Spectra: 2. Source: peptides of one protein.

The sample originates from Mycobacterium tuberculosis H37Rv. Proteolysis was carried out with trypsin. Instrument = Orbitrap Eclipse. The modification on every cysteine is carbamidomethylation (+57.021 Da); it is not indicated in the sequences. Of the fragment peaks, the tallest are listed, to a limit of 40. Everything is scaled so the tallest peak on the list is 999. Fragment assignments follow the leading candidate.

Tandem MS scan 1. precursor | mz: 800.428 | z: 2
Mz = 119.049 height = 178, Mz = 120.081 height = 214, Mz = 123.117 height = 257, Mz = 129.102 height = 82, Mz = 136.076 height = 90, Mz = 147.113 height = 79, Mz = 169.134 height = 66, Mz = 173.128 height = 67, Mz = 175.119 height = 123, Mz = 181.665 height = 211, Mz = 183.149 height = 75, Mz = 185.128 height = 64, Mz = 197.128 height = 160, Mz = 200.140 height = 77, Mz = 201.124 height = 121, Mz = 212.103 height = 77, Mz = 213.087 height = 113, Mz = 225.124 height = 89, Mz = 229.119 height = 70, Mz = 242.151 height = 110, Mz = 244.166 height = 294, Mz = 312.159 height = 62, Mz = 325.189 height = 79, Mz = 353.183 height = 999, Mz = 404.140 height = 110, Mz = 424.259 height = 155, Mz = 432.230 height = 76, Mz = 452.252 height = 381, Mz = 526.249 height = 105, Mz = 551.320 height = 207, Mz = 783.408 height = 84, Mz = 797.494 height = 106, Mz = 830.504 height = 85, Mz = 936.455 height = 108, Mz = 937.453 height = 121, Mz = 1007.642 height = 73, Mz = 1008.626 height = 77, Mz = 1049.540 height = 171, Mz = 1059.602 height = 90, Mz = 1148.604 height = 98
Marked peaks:
147.113	y1
244.166	y2
432.230	y4
936.455	y8
1049.540	y9
1148.604	y10
225.124	b2
353.183	b3
452.252	b4
551.320	b5
129.102	y1-H2O
197.128	a2
325.189	a3
424.259	a4
242.151	int(LQ)
120.081	imm(F)
937.453	y8 isotope
Putative peptide: [Gln->pyro-Glu]-QLQVVLFDELGMPK
Confidence: 99%

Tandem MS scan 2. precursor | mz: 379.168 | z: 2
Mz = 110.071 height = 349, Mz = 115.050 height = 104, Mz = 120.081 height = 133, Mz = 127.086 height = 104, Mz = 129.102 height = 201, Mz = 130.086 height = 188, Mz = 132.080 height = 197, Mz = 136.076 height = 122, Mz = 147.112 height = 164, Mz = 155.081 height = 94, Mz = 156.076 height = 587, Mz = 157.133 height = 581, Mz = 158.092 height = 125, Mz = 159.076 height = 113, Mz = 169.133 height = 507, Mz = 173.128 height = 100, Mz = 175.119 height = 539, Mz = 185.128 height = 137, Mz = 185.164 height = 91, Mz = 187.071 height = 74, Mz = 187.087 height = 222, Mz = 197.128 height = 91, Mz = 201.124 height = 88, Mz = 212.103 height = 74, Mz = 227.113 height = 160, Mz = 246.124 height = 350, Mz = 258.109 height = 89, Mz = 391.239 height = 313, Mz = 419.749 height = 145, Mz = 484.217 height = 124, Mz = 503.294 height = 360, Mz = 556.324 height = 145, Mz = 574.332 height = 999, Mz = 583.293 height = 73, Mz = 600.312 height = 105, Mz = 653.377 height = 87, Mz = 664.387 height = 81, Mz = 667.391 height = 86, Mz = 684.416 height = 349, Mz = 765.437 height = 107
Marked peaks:
156.076	y1
227.113	y2
484.217	y5
246.124	a2
110.071	imm(H)
Putative peptide: SWDAAAH
Confidence: 95%

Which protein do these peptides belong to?
DNA polymerase I (polA, P9WNU5).

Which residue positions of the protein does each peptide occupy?
QLQVVLFDELGMPK (560-573), SWDAAAH (898-904).

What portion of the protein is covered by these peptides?
Sequence coverage is 2% (21 of 904 residues).